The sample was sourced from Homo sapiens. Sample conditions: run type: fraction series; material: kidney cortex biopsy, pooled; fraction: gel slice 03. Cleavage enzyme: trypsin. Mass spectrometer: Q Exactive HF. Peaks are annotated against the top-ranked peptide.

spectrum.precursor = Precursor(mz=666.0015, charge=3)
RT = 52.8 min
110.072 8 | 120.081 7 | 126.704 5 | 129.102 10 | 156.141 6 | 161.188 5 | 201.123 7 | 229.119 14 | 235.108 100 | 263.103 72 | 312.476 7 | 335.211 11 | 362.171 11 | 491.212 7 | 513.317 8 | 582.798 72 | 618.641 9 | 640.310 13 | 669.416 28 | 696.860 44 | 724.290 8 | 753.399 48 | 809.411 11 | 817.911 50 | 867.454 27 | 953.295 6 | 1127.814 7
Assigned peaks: [(235.11, "a2"), (263.10, "b2"), (582.80, "y11++"), (817.91, "y15++"), (753.40, "y14++"), (696.86, "y13++"), (669.42, "y6"), (867.45, "y16++"), (229.12, "internal VE"), (640.31, "y12++"), (362.17, "b3"), (809.41, "y15-NH3++"), (335.21, "y6++"), (110.07, "immonium H"), (491.21, "b4"), (120.08, "immonium F"), (201.12, "internal VE-CO")]
Peptide call: DFVEILDGGHEDAPLRGR
Est. probability: 90%
Modified residues: none
Molecular formula: C86H134N26O29
Calculated mass: 1994.9810 Da
Protein's organism: Homo sapiens
Precursor neutral mass: 1994.983 Da
Residues whose order the peaks leave open: D1-F2, G8-D12, A13-R18